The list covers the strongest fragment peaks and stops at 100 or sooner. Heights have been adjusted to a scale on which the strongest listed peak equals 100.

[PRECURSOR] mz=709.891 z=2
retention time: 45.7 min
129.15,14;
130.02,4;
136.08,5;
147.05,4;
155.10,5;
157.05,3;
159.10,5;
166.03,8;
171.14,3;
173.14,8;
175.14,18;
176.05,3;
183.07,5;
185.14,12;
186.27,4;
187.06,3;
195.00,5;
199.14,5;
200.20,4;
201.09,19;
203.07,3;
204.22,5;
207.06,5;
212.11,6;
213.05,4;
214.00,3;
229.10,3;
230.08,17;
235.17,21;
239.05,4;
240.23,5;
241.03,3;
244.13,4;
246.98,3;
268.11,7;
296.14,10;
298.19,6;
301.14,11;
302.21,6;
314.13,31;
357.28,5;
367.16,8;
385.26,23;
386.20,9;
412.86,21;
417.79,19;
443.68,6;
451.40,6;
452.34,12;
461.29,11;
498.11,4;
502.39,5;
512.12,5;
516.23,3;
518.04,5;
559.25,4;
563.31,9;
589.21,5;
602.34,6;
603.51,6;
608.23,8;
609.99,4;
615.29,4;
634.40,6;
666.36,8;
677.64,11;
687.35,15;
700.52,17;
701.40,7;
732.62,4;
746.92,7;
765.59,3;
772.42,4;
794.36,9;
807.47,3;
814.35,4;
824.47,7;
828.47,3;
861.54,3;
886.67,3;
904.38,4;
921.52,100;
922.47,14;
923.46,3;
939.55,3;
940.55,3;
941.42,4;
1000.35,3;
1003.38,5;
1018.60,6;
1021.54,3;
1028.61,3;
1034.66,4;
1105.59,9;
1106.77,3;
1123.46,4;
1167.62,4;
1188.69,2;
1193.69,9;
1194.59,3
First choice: EALALPHGAEAAIR
ID confidence: 99%
Mods: none
Share of listed intensity explained: 42%
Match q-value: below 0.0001
Observed mass: 1417.767 Da
Order taken from the database: E1-A2, G8-A9, E10-I13
Interpreted peaks:
y9 921.52
b3 314.13
b4 385.26
y8^2+ 412.86
b2 201.09
y1 175.14
y7 687.35
y9 iso1 922.47
y9-H2O^2+ 452.34
y9^2+ 461.29
b3-H2O 296.14
y11 1105.59
b4-H2O 367.16
a2 173.14
y8 824.47
b2-H2O 183.07
a4 357.28
y5 559.25
y10 1034.66
y11 iso1 1106.77

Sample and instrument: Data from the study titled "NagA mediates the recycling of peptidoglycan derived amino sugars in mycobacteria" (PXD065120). The sample originates from Mycolicibacterium smegmatis. Digested with trypsin. Data acquired on Orbitrap Fusion. Fragments were measured at unit resolution, so match them within 0.5 m/z.